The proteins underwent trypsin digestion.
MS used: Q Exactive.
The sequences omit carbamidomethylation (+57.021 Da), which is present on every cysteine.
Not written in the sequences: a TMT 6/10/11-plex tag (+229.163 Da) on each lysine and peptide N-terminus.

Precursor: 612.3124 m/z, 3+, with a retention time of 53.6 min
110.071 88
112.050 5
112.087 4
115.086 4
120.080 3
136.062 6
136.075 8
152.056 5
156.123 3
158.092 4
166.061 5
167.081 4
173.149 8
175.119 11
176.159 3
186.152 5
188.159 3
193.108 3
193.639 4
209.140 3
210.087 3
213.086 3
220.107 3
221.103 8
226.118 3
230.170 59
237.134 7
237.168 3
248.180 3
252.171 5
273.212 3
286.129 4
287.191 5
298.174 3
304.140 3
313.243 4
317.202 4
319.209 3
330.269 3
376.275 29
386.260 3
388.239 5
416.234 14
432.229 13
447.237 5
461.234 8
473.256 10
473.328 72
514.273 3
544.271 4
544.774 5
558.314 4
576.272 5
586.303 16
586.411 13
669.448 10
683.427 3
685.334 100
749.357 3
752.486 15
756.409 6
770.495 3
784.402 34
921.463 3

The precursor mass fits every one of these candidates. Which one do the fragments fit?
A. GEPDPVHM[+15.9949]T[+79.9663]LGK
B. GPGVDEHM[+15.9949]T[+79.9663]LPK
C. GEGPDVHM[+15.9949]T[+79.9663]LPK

It's C: GEGPDVHM[+15.9949]T[+79.9663]LPK. Looking at matched b and y ions, we get 3 for A, 8 for B and 11 for C.

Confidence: high
Annotation: 110.071 immonium H, 209.140 int. VH-CO, 213.086 int. PD, 230.170 cleaved tag, 237.134 int. VH, 237.168 y2++, 287.191 b1, 376.275 y1, 388.239 a2, 416.234 b2, 461.234 b7++, 473.256 b3, 473.328 y2, 576.272 b9-H3PO4++, 586.411 y3, 669.448 y4-H3PO4, 685.334 b5, 756.409 a6, 784.402 b6, 921.463 b7